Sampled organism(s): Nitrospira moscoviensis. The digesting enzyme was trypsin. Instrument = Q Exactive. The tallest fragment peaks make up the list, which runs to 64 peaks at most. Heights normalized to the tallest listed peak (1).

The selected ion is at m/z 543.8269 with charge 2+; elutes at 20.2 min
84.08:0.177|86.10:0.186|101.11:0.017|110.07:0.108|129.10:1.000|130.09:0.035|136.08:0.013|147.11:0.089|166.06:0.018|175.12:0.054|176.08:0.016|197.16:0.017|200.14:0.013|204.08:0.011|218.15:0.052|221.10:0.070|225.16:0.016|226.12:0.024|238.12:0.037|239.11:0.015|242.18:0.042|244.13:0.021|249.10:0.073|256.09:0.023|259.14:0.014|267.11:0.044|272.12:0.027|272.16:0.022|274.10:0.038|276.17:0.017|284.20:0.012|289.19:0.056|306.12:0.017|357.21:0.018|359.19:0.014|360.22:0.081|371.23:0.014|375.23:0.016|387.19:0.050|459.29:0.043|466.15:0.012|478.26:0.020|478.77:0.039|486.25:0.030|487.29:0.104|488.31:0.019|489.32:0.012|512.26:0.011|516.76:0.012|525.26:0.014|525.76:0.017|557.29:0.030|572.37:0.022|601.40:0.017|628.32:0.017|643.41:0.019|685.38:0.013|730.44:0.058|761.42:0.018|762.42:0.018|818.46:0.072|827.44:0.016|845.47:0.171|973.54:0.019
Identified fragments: 147.11: y1, 218.15: y2, 289.19: y3, 360.22: y4, 459.29: y5, 572.37: y6, 643.41: y7, 730.44: y8, 845.47: y9, 487.29: y10^2, 242.18: b2, 357.21: b3, 129.10: y1-H2O, 130.09: y1-NH3, 200.14: y2-H2O, 272.16: y3-NH3, 478.77: y10-NH3^2, 225.16: b2-NH3, 256.09: DSA-H2O internal, 274.10: DSA internal, 284.20: ALV internal, 371.23: SALV internal, 387.19: DSAL internal, 84.08: immonium K-NH3, 86.10: immonium L/I, 101.11: immonium K
Best hit: IKDSALVAAAK (99%)
Modified residues: none | Calculated mass: 1085.6445 Da | Mass error: -4.8 ppm | Matched intensity: 71% | Bond coverage: 10 of 10 | Order not fixed by the main ion series: none